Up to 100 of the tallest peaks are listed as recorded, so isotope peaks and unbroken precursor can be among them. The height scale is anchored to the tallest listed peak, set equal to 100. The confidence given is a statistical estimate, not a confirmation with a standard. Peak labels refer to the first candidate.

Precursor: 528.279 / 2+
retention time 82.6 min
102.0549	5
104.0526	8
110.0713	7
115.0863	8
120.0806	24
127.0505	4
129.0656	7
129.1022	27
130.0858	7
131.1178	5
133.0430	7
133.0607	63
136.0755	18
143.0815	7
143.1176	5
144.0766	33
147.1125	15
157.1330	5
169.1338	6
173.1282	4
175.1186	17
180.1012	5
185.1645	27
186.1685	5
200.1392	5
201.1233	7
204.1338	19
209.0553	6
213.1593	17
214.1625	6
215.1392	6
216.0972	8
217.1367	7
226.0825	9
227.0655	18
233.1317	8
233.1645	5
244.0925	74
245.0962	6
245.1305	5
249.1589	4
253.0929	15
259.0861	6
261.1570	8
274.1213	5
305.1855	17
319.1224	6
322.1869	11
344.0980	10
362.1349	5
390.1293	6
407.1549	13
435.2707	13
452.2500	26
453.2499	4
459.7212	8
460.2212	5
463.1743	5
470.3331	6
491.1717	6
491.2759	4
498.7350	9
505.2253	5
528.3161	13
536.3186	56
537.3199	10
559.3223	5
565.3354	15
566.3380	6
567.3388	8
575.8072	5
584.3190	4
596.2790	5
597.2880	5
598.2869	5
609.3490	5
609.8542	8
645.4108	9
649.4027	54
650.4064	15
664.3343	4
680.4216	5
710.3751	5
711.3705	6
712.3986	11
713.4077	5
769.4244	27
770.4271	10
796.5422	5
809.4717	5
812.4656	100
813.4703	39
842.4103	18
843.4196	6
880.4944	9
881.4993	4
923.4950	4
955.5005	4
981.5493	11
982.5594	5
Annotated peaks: 120.0806 Imm-F; 136.0755 Imm-Y; 175.1186 y1; 216.0972 a2; 226.0825 b2-H2O; 227.0655 b2-NH3; 244.0925 b2; 245.0962 b2 iso1; 322.1869 y2; 390.1293 b3-NH3; 407.1549 b3; 435.2707 y3; 536.3186 y4; 537.3199 y4 iso1; 649.4027 y5; 650.4064 y5 iso1; 812.4656 y6; 813.4703 y6 iso1; 923.4950 y7-NH3
Proposed peptides:
1) DQYLTIFR | 0.99
Elemental formula: C49H74N12O14 | Monoisotopic mass: 1054.5447 Da | Backbone bonds with an ion: 6 of 7 | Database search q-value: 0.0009 | Residues whose order the peaks leave open: D1-Q2
Looks chimeric with: AALC(cam)WTAEIAHLAR, 3+, precursor 528.28. Ions: 143.0815 b2; 567.3388 y5; 680.4216 y6; 880.4944 y8; 981.5493 y9

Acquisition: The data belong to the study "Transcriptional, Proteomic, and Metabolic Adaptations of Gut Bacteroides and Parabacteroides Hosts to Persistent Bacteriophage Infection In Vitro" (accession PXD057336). Peptides were produced with trypsin as the protease. Fragmentation was carried out by HCD, with Orbitrap Exploris 480 as the instrument.